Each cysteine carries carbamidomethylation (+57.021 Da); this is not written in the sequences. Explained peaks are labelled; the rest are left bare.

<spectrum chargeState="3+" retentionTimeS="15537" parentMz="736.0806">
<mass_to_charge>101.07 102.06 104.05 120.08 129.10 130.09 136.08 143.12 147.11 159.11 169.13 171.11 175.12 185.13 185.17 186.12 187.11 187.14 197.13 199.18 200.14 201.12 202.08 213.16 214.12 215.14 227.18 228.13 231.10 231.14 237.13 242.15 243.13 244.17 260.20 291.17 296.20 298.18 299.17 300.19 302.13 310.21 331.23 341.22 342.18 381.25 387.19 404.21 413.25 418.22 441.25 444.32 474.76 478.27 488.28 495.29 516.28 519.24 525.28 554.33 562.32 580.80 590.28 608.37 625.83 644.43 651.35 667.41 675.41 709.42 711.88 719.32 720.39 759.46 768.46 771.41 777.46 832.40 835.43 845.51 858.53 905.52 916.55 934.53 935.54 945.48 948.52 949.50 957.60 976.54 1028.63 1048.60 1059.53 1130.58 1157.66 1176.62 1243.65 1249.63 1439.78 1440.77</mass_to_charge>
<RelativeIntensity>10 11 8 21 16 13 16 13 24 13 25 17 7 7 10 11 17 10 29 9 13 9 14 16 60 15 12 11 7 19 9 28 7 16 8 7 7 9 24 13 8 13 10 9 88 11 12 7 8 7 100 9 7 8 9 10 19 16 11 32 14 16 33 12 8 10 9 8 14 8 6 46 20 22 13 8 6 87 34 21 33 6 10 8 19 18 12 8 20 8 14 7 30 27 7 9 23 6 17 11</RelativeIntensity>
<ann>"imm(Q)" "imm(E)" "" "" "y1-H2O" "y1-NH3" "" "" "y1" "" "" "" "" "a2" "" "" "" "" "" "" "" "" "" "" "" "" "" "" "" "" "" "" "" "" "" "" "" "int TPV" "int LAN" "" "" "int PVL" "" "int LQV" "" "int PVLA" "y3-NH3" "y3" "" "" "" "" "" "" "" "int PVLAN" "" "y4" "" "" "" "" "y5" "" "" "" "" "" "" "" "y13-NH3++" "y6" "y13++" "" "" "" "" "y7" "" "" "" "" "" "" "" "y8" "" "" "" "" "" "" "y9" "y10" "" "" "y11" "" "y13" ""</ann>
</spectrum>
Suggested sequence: (ac)-GLQVLLTPVLANILEADQEK
Reliability: fairly high
Chemical formula: C99H168N24O32; Precursor mass error: -2.6 ppm; Intensity explained: 30%; Species: Homo sapiens; Order not fixed by the main ion series: G1-T7, P8-V9, Q18-E19
Likely co-fragmented peptide: VHAELADVLTEAVVDSILAIK (3+), giving 237.13 -> b2, 260.20 -> y2, 331.23 -> y3, 444.32 -> y4, 644.43 -> y6, 759.46 -> y7, 835.43 -> b8, 858.53 -> y8, 948.52 -> b9, 957.60 -> y9, 1028.63 -> y10, 1249.63 -> b12

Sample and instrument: The sample was prepared from Homo sapiens. Conditions of this sample: material: cell line; strain: KURAMOCHI. The proteins underwent trypsin digestion. Acquired with HCD fragmentation.